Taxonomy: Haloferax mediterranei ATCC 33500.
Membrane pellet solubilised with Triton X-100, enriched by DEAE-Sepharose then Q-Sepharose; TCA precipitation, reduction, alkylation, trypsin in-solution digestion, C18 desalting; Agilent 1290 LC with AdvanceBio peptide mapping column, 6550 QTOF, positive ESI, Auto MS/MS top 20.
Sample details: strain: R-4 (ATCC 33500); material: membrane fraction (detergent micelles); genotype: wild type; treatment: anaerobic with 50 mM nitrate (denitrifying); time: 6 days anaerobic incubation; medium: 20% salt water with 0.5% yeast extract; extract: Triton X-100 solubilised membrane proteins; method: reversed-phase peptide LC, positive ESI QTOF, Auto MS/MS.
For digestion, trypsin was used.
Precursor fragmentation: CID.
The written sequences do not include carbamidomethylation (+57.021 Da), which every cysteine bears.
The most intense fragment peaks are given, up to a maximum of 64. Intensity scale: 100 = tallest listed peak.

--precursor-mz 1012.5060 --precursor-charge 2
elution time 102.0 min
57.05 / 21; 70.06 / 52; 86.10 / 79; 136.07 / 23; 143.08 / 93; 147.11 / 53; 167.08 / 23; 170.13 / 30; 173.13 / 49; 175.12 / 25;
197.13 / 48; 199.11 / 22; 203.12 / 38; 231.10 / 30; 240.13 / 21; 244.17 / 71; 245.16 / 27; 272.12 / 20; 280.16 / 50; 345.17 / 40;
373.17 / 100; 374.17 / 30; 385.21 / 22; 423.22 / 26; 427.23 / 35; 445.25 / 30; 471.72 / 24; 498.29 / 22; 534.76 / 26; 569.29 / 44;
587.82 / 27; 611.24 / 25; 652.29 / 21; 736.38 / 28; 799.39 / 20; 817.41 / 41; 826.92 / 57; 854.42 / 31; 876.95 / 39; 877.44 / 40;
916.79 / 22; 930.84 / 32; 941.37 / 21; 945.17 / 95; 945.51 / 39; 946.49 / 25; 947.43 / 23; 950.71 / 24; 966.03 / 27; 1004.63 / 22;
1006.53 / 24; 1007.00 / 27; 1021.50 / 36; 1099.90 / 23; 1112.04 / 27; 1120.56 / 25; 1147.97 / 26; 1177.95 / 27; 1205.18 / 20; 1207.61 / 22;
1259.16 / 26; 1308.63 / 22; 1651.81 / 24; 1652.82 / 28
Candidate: [Carbamyl]-VETPVFTSVGNVVNDEFK - 90%
Modifications: carbamylation on the N-terminus; Share of listed intensity explained: 33%; Protein match: ABC transporter (HFX_1477, I3R4M5); Protein's organism: Haloferax mediterranei; Precursor neutral mass: 2022.997 Da; Stretches of unproven order: P4-V5, G10-V13, N14-D15, E16-F17
Peak labels: 70.06 -> immonium P; 143.08 -> b1; 147.11 -> y1; 272.12 -> b2; 373.17 -> b3; 423.22 -> y3; 427.23 -> internal-NVVN; 569.29 -> b5; 652.29 -> y5; 799.39 -> b7-H2O; 817.41 -> b7; 876.95 -> y16²⁺; 947.43 -> y8-NH3; 1021.50 -> y9; 1120.56 -> y10; 1207.61 -> y11; 1308.63 -> y12; 1651.81 -> y15; 1652.82 -> y15 13C